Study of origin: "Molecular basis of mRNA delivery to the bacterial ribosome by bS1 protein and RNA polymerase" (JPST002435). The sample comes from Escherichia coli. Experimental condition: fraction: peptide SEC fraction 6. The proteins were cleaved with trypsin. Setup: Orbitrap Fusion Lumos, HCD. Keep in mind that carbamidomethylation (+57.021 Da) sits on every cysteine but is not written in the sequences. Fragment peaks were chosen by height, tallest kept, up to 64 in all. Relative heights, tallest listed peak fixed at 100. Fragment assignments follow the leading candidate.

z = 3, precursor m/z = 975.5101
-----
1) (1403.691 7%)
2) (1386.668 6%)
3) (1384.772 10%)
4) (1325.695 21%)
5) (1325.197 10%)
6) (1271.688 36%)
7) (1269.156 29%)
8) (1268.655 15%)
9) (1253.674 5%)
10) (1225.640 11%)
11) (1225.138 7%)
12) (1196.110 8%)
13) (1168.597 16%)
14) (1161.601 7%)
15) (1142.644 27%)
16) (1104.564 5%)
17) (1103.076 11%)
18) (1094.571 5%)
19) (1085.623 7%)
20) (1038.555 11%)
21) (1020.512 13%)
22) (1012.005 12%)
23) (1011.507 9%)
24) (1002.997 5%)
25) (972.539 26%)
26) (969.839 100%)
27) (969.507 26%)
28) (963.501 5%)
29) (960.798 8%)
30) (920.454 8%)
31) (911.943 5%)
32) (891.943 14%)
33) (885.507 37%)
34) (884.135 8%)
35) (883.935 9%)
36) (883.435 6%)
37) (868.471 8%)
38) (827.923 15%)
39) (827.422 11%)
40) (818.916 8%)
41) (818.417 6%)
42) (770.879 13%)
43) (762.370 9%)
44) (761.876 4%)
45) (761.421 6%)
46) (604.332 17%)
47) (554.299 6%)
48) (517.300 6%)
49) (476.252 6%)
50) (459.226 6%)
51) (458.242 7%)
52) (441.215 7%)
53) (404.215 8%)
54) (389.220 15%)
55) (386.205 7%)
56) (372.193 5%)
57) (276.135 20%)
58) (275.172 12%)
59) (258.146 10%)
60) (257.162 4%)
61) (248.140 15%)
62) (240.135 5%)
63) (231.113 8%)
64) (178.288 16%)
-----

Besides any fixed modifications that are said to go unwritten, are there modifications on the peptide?
No reportable modification.

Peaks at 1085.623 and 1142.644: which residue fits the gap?
Gap: 57.021 | Match: glycine (G) | Residue mass: 57.021

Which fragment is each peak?
275.17: y(2) +QK, 404.22: y(3) +E, 517.30: y(4) +I, 604.33: y(5) +S, 885.51: y(8) +PAI, 972.54: y(9) +S, 1085.62: y(10) +L, 1142.64: y(11) +G, 1271.69: y(12) +E, 1384.77: y(13) +I, 761.42: y(14)^2 +H, 868.47: y(16)^2 +VD, 1038.56: y(19)^2 +KPD, 1103.08: y(20)^2 +E, 1168.60: y(21)^2 +M, 1225.14: y(22)^2 +L, 1268.66: y(23)^2 +S, 1325.20: y(24)^2 +L, 276.14: b(2) +QF, 389.22: b(3) +L, 476.25: b(4) +S, 1403.69: b(12), 770.88: b(13)^2 +H, 827.42: b(14)^2 +I, 891.94: b(15)^2 +E, 920.45: b(16)^2 +G, 1020.51: b(18)^2 +LS, 1104.56: b(20)^2 +PA, 257.16: y(2)-H2O, 258.15: y(2)-NH3, 386.21: y(3)-H2O, 1253.67: y(12)-H2O, 1094.57: y(20)-NH3^2, 372.19: b(3)-NH3, 458.24: b(4)-H2O, 459.23: b(4)-NH3, 1386.67: b(12)-NH3, 761.88: b(13)-H2O^2, 762.37: b(13)-NH3^2, 818.42: b(14)-H2O^2, 883.44: b(15)-NH3^2, 911.94: b(16)-NH3^2, 1011.51: b(18)-H2O^2, 1012.01: b(18)-NH3^2, 1196.11: b(22)-NH3^2, 248.14: a(2), 969.51: precursor-H2O^3, 969.84: precursor-NH3^3, 818.92: b(14)-H2O^2+i, 827.92: b(14)^2+i, 883.94: b(15)-NH3^2+i, 1225.64: y(22)^2+i, 1269.16: y(23)^2+i, 1325.70: y(24)^2+i

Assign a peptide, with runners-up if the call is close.
1. QFLSLMEKPDVDHIEGLSPAISIEQK (0.99)

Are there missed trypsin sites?
Missed cleavages: none.